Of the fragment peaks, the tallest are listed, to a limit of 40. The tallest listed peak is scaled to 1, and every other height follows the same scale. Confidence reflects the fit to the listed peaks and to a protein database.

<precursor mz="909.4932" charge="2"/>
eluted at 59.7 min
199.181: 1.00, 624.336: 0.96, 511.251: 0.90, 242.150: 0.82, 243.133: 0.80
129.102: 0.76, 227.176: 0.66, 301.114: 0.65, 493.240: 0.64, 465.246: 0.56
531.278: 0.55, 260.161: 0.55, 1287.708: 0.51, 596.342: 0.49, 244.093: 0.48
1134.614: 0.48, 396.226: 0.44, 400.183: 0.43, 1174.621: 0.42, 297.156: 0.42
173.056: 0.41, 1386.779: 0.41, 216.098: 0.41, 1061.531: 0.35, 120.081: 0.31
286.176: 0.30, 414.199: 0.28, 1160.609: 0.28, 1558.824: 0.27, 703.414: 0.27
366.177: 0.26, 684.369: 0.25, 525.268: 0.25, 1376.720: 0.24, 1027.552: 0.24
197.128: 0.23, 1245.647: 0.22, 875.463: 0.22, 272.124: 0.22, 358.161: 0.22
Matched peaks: 260.161 [y2 +QI], 531.278 [y5 +VGD], 1134.614 [y11], 1376.720 [y13 +NQ], 227.176 [b2 +LL], 684.369 [b6], 1027.552 [b10], 1174.621 [b11 +F], 1287.708 [b12 +I], 1386.779 [b13 +V], 1558.824 [b15 +GD], 242.150 [y2-H2O], 243.133 [y2-NH3], 358.161 [y3-NH3], 414.199 [y4-H2O], 1245.647 [y12-NH3], 199.181 [a2], 173.056 [int(GD)], 216.098 [int(SQ)], 244.093 [int(DQ)], 272.124 [int(VGD)], 301.114 [int(GDQ)], 400.183 [int(VGDQ)], 120.081 [imm. F]
Best match: LLSQNQGGKTFIVGDQI - firm
Modifications: none; Chemical formula: C80H132N22O26; Calculated monoisotopic mass: 1816.9683 Da; Precursor error: +1.9 ppm; Backbone bonds with an ion: 8 of 16; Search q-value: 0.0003; From protein: Glutathione S-transferase P (GSTP1, P09211); Position in protein: 133-149; Species: Homo sapiens; Measured neutral mass: 1816.972 Da; Stretches of unproven order: S3-Q4, N5-Q6, G7-T10, G14-D15, Q16-I17

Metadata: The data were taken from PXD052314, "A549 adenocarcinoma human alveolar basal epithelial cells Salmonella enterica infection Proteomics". The study covers Escherichia coli and Homo sapiens. Experimental condition: strain: A549; material: cells. Measurement was carried out with no protease digestion. Spectra were acquired by HCD fragmentation; the instrument was Orbitrap Exploris 480.